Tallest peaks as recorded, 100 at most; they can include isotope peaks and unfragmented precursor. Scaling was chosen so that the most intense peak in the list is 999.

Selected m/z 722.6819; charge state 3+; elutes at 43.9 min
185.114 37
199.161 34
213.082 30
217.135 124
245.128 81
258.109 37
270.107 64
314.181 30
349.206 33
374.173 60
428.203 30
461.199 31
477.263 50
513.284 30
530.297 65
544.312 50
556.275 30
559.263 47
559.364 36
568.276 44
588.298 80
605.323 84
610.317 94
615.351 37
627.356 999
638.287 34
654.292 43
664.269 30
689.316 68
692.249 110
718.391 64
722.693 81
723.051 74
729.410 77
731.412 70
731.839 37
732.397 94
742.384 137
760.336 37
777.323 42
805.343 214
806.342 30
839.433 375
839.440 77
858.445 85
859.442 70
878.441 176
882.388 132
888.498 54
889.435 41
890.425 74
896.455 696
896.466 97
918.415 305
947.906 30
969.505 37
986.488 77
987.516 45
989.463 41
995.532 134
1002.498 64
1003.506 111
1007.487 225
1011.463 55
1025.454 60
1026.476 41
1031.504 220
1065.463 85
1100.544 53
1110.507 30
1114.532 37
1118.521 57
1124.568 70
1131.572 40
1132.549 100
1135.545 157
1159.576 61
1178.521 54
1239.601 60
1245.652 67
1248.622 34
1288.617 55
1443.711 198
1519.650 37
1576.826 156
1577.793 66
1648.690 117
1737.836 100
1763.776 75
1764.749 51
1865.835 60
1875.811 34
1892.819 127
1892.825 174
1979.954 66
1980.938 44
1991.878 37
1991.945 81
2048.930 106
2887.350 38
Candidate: MRDC(cam)ELLLQEC(cam)IQQTTK
Estimated probability: 0.99
Molecular formula: C88H152N26O31S3
Calculated monoisotopic mass: 2165.0279 Da
Mass error: -1.9 ppm
Intensity explained: 24%
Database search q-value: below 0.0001
Measured neutral mass: 2165.024 Da
Fragment annotation:
m/z 918.415: b7
m/z 1007.487: y8
m/z 1031.504: b8
m/z 805.343: b6
m/z 878.441: y7
m/z 1135.545: y9
m/z 1003.506: a8
m/z 692.249: b5
m/z 605.323: y5
m/z 588.298: y5-NH3
m/z 890.425: a7
m/z 1159.576: b9
m/z 1118.521: y9-NH3
m/z 1288.617: b10
m/z 477.263: y4
m/z 559.263: y9-H2O(2+)
m/z 568.276: y9(2+)
m/z 989.463: y8-H2O
m/z 1131.572: a9
m/z 1248.622: y10
m/z 349.206: y3
m/z 806.342: b6 iso1

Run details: The protease here was trypsin.